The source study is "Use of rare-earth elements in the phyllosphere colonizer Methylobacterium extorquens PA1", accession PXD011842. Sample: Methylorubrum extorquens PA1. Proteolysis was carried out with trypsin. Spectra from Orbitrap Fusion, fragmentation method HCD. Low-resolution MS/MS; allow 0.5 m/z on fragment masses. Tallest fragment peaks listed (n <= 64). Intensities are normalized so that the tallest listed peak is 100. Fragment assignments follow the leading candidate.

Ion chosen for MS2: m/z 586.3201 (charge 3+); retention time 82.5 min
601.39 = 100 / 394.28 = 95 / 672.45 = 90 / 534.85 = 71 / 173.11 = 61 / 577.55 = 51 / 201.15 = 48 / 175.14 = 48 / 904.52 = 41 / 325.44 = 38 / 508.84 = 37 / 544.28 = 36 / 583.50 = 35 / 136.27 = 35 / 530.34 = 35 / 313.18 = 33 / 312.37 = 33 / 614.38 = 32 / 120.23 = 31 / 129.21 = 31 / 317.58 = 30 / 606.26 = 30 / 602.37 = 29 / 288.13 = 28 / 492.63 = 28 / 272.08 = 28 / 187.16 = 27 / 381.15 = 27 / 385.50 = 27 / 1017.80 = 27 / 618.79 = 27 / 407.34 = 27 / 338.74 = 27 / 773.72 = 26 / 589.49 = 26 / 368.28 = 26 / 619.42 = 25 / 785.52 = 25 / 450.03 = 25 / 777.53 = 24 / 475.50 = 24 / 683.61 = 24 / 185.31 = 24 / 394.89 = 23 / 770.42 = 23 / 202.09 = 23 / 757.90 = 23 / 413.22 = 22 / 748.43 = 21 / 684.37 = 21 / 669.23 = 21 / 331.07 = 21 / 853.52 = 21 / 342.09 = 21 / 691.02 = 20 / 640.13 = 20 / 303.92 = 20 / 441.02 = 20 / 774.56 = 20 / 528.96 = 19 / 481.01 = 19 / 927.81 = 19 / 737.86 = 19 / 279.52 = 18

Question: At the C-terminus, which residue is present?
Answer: Arginine, R.

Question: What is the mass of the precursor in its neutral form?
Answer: The expression (m/z − 1.00728) × 3 evaluates to 1755.938 Da.

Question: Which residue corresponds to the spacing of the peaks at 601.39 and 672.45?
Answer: Observed 71.06, residue mass 71.04, matched to alanine (A).

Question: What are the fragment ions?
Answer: y1 175.14 | y2 288.13 | y4 530.34 | y5 601.39 | y6 672.45 | y7 785.52 | b3 272.08 | b13++ 614.38 | y13-H2O++ 691.02 | y5 isotope 602.37

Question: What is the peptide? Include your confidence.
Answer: AAESLTEAAQIAALEIR
Confidence: 98%

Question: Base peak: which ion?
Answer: It is y5 at m/z 601.39: the last 5 residues (ALEIR), charge 1+.